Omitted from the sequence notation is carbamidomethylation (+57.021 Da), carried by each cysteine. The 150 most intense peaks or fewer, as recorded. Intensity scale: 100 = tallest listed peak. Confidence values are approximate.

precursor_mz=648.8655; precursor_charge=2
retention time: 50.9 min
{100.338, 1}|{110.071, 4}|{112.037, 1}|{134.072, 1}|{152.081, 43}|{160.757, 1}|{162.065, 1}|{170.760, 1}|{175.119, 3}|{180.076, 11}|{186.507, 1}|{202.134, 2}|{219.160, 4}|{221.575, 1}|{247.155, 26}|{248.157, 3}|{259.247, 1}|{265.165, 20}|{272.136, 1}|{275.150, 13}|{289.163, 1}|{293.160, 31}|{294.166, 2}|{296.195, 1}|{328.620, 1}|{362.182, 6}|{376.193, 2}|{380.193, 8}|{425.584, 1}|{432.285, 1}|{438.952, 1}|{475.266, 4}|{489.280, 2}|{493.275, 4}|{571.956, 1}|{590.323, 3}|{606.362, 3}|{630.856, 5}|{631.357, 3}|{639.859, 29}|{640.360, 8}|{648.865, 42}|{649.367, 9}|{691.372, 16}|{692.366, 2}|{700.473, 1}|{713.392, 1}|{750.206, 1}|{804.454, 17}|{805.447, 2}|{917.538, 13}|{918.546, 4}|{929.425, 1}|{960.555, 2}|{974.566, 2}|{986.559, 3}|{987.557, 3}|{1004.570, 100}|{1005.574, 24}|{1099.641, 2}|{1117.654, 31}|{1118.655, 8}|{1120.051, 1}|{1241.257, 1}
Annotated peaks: y1 at 175.119 | y2 at 289.163 | y3 at 376.193 | y4 at 489.280 | y5 at 590.323 | y6 at 691.372 | y7 at 804.454 | y8 at 917.538 | y9 at 1004.570 | y10 at 1117.654 | b1 at 180.076 | b2 at 293.160 | b3 at 380.193 | b4 at 493.275 | b5 at 606.362 | y2-NH3 at 272.136 | y9-H2O at 986.559 | y10-H2O at 1099.641 | b2-H2O at 275.150 | b3-H2O at 362.182 | b4-H2O at 475.266 | a1 at 152.081 | a2 at 265.165 | precursor-H2O 2+ at 639.859 | precursor 2+ at 648.865 | imm. H at 110.071 | b2 isotope at 294.166 | precursor-H2O 2+ isotope at 640.360 | precursor 2+ isotope at 649.367 | y8 isotope at 918.546 | y9-H2O isotope at 987.557 | y9 isotope at 1005.574 | y10 isotope at 1118.655
Putative peptide: (+42.01)-HLSLLTTLSNR, probability 0.99
Chemical formula: C56H97N17O18; Backbone bonds with an ion: 10 of 10; Protein match: Vitamin D-binding protein (GC, P02774); Position in protein: 208-218; Organism: Homo sapiens; Observed mass: 1295.716 Da; Order not shown by the fragments: none

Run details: Organism of origin: Homo sapiens. The digestion used trypsin. Acquired with HCD fragmentation.